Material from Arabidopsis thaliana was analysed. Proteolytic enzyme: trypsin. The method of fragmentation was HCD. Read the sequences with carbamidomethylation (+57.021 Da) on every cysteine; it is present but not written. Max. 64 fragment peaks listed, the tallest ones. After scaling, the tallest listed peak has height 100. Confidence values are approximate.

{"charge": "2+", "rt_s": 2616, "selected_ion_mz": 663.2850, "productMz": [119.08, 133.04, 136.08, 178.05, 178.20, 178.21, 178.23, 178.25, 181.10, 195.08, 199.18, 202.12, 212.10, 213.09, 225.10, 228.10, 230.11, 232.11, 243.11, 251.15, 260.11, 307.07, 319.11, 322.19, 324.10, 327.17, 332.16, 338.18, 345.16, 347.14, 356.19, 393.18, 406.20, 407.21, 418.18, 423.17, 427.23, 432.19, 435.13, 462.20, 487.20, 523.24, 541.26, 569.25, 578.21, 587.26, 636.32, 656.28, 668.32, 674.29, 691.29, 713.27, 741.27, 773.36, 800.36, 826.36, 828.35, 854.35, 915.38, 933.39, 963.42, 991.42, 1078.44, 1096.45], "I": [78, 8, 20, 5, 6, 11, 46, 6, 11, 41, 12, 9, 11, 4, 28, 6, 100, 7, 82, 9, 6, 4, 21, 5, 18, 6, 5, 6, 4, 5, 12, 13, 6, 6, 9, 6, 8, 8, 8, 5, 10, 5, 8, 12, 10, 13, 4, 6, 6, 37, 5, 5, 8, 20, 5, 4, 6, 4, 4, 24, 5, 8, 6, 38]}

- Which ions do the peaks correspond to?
  y2 243.11
y3 356.19
y4 427.23
y5 587.26
y6 674.29
y7 773.36
y8 933.39
y9 1096.45
b2 230.11
b3 393.18
y2-H2O 225.10
y3-H2O 338.18
y5-H2O 569.25
y6-H2O 656.28
y8-H2O 915.38
y9-H2O 1078.44
b2-H2O 212.10
b2-NH3 213.09
a2 202.12
int CV-CO 232.11
int IH 251.15
int CV 260.11
int SCA 319.11
int AIH 322.19
int YC 324.10
int CAI 345.16
int CVS 347.14
int VSCA 418.18
int YCV 423.17
int SCAI 432.19
imm C(cam) 133.04
imm Y 136.08

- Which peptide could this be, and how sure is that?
  TQYCVSCAIHS
Probability correct: 99%

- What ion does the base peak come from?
  The ion at m/z 230.11 is b2, corresponding to the first 2 residues (TQ), charge 1+.

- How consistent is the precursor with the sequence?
  From the calculated m/z, 663.2843, an error of +1.1 ppm follows.

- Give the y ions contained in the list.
  y2, y3, y4, y5, y6, y7, y8 and y9.

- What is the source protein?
  Small ribosomal subunit protein eS26y (RPS26A, P49206), residues 71 to 81; number of other genes with the same peptide: 6.